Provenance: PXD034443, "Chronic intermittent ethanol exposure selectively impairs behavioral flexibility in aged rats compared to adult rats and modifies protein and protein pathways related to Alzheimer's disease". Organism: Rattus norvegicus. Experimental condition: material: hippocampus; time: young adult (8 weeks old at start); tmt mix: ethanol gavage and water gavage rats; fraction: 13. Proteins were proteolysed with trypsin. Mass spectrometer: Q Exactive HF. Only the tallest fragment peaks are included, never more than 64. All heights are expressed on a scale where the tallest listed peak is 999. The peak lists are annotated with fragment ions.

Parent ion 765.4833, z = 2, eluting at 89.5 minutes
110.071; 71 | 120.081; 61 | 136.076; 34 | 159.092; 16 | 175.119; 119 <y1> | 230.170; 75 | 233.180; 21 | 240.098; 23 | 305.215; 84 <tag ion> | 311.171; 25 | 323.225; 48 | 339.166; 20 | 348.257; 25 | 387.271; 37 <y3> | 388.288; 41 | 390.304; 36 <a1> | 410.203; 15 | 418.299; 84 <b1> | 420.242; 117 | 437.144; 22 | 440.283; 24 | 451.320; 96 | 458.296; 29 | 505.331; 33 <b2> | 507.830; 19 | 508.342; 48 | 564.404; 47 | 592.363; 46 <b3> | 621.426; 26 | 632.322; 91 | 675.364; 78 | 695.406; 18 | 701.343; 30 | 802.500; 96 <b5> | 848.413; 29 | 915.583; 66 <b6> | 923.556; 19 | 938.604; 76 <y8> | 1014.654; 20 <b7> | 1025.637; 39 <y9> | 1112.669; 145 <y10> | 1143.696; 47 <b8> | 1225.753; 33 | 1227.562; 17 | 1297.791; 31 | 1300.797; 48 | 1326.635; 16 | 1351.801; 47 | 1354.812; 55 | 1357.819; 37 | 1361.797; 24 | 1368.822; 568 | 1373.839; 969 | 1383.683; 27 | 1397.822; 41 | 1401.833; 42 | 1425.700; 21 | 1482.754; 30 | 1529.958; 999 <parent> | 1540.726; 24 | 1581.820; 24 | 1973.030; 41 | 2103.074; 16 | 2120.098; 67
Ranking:
1) [TMTpro]-LSSPLIVEIVR, probability 0.99
Bond coverage: 8 of 10
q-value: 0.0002
Protein's organism: Rattus norvegicus
Residues whose order the peaks leave open: P4-L5, I9-V10